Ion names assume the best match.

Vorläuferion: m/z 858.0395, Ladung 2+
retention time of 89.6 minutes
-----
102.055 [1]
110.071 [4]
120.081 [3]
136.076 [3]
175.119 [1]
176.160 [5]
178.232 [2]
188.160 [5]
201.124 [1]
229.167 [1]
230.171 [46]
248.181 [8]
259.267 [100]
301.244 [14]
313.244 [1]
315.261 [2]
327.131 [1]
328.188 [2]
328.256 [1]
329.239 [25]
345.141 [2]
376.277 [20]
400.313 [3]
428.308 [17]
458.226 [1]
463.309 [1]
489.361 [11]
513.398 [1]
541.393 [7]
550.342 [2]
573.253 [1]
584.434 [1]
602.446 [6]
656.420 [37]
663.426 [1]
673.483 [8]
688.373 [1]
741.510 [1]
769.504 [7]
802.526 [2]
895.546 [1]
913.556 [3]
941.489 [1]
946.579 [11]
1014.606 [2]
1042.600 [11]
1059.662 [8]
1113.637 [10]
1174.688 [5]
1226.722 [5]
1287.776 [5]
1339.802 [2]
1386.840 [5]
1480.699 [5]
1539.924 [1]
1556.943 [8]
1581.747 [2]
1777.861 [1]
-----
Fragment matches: 376.277 = y1 | 489.361 = y2 | 602.446 = y3 | 673.483 = y4 | 802.526 = y5 | 946.579 = y7 | 1059.662 = y8 | 1174.688 = y9 | 1287.776 = y10 | 1386.840 = y11 | 329.239 = b1 | 428.308 = b2 | 541.393 = b3 | 656.420 = b4 | 769.504 = b5 | 913.556 = b7 | 1042.600 = b8 | 1113.637 = b9 | 1226.722 = b10 | 1339.802 = b11 | 584.434 = y3-H2O | 895.546 = b7-H2O | 301.244 = a1 | 400.313 = a2 | 513.398 = a3 | 741.510 = a5 | 1014.606 = a8 | 201.124 = int(IS) | 328.188 = int(VLD) | 345.141 = int(SGEA) | 102.055 = Imm-E | 230.171 = tag ion
First choice: (+229.16)-VVLDISGEALLK(+229.16)
Match probability: 99%
Other possibilities: none found
Modifications: a TMT 6/10/11-plex tag on the N-terminus and a TMT 6/10/11-plex tag on K12 | Error: -0.1 ppm | Matched intensity: 63% | Bonds covered: 10 of 11 | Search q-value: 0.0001 | From protein: 1-phosphofructokinase (fruK, O31714) | Position in protein: 158-169 | Precursor neutral mass: 1714.064 Da

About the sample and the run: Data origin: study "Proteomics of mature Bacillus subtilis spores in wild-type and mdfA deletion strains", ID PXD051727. Origin (species): Bacillus subtilis PY79. Sample details: strain: PY79; material: mature spores; extract: high pH reversed-phase peptide fraction; fraction: 5. Protease for the digest: trypsin. Analysis was carried out on Orbitrap Fusion.